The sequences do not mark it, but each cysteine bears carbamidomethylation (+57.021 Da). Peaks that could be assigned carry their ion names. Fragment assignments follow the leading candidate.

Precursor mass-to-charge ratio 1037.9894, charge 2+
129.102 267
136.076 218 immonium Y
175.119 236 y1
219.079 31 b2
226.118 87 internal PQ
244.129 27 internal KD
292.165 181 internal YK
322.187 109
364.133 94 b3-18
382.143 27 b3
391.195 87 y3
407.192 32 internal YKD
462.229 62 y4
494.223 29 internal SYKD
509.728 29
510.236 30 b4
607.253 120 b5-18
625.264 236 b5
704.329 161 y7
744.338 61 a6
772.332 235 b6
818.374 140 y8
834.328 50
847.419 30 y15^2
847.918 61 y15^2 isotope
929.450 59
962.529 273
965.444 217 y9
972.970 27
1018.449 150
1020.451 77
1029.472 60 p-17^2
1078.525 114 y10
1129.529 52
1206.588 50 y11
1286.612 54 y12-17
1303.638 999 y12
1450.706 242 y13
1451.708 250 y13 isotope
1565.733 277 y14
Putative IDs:
1. MSYKDFPQLFNGGQATDR, near certain, 99%
Calculated monoisotopic mass: 2073.9578 Da; Precursor error: +3.1 ppm; Explained intensity: 80%; From protein: Dolichyl-diphosphooligosaccharide--protein glycosyltransferase subunit STT3 (STT3, P39007); Position in protein: 632-649; Species: Saccharomyces cerevisiae

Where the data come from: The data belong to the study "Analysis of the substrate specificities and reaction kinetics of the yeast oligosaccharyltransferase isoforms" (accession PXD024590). Organism of origin: Saccharomyces cerevisiae. Conditions of this sample: strain: BY4742 derivative; material: purified oligosaccharyltransferase complex; genotype: OST3 complex only (ost6 deletion, OST3 overexpression, OST4-1D4 tag); extract: tryptic peptides, EndoH deglycosylated. Proteins were digested with trypsin. Mass spectrometer Q Exactive, fragmentation HCD.